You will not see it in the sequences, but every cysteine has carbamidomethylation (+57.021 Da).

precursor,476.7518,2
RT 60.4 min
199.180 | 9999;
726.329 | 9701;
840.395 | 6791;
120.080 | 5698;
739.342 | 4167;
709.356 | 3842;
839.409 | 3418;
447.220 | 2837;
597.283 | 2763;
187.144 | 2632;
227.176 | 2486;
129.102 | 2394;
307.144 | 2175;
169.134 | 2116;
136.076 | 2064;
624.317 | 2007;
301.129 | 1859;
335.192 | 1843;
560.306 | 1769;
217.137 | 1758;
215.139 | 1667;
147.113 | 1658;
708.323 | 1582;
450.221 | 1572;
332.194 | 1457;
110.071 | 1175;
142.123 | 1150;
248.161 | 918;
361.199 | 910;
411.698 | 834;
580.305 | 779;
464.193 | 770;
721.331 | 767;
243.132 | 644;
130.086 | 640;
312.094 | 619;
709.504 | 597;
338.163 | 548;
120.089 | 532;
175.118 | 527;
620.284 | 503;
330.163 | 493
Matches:
1. LLEFDSTK, 99%
Modifications: none
Chemical formula: C43H69N9O15
Precursor mass error: -2.4 ppm
Share of listed intensity explained: 52%
Precursor neutral mass: 951.489 Da
Residues the ladder does not order: none
Marked peaks: 147.11 (y1) | 248.16 (y2) | 335.19 (y3) | 450.22 (y4) | 597.28 (y5) | 726.33 (y6) | 839.41 (y7) | 227.18 (b2) | 129.10 (y1-H2O) | 130.09 (y1-NH3) | 708.32 (y6-H2O) | 411.70 (y7-NH3^2+) | 199.18 (a2) | 215.14 (internal-LE-CO) | 243.13 (internal-LE) | 120.08 (immonium F)
Probable second peptide in the scan: YHYVGTFLDGQK, charge 3, m/z 476.57; its peaks: 301.13 (b2) | 332.19 (y3) | 447.22 (y4) | 464.19 (b3) | 560.31 (y5) | 620.28 (b5) | 721.33 (b6)

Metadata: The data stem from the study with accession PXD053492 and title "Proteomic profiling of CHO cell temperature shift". The origin of the sample is Cricetulus griseus. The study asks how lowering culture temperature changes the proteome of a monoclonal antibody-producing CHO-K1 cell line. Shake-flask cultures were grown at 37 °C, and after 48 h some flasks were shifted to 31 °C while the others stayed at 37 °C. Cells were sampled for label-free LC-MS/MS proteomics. Sample details: strain: CHO-K1 (monoclonal antibody producing); material: cells; medium: SFM-II; treatment: 37 °C (no shift). enzyme=trypsin. The fragmentation method was HCD, and the measurements were made on Orbitrap Eclipse.